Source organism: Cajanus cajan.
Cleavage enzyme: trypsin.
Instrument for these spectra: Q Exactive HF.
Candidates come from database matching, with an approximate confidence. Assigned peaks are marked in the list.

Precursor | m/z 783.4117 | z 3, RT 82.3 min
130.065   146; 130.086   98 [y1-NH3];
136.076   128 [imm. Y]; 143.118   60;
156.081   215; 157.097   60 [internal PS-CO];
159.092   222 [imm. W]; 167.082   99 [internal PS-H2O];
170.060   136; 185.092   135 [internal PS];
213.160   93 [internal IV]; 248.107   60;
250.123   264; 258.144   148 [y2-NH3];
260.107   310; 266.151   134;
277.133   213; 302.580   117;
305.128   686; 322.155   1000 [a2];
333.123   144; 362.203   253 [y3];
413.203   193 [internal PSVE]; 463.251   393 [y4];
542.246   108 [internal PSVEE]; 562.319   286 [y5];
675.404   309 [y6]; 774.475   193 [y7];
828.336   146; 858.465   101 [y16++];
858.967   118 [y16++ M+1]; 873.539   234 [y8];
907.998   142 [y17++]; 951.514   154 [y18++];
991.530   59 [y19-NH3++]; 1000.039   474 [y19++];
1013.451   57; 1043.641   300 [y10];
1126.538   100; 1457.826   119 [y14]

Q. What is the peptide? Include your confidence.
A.
1. WYPSVEEGNDKGIVVLVTSQK [very high]

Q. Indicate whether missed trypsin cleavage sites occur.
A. 1, located after K11.

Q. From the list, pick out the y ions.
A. y3, y4, y5, y6, y7, y8, y10, y14, y16, y17, y18 and y19.

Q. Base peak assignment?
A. Identity of m/z 322.155: a2 - the first 2 residues (WY), charge 1+, minus CO.